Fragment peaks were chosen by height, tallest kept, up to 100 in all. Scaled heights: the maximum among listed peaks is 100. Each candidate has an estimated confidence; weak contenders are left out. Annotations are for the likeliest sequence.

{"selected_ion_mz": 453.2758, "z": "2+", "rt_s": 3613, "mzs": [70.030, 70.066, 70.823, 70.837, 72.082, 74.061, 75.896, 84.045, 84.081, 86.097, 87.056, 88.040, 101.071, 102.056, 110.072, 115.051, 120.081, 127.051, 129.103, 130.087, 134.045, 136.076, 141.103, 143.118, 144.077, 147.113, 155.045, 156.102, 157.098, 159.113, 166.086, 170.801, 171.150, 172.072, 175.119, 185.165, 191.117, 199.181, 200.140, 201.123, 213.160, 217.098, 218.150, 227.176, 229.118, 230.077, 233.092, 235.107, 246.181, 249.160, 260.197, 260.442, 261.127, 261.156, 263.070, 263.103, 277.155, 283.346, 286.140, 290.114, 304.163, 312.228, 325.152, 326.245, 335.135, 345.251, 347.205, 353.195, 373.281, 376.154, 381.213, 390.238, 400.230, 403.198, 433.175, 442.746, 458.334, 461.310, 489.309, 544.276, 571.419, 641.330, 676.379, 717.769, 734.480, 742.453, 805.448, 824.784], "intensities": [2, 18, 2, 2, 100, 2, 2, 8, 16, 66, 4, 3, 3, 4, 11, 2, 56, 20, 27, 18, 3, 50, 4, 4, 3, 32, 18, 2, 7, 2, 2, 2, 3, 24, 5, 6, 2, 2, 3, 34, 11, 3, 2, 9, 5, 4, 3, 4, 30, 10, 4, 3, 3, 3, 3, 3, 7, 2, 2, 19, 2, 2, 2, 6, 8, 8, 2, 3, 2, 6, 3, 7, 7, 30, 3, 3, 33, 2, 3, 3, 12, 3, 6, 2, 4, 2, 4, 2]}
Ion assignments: 147.113 (y1), 246.181 (y2), 345.251 (y3), 458.334 (y4), 571.419 (y5), 734.480 (y6), 172.072 (b2), 335.135 (b3), 129.103 (y1-H2O), 130.087 (y1-NH3), 155.045 (b2-NH3), 544.276 (b5-NH3), 144.077 (a2), 185.165 (int. LV-CO), 199.181 (int. IL-CO), 213.160 (int. LV), 227.176 (int. IL), 249.160 (int. YI-CO), 277.155 (int. YI), 312.228 (int. LVV), 326.245 (int. ILV), 390.238 (int. YIL), 489.309 (int. YILV), 72.082 (imm. V), 84.081 (imm. K-NH3), 86.097 (imm. L/I), 87.056 (imm. N), 136.076 (imm. Y)
Top hit: GNYILVVK (high, 99%)
Calculated monoisotopic mass: 904.5382 Da | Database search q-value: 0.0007 | Protein match: Filamin B (flnbl, A0A8C4EKW6) | Position in protein: 2627-2634 | Taxon: Dicentrarchus labrax | Order not shown by the fragments: G1-N2

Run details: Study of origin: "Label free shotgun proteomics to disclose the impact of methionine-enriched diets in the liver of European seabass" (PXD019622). The specimen is from Dicentrarchus labrax. Sample details: material: liver; time: 85 days of feeding. The digesting enzyme was trypsin. The experiment used Q Exactive as its mass spectrometer.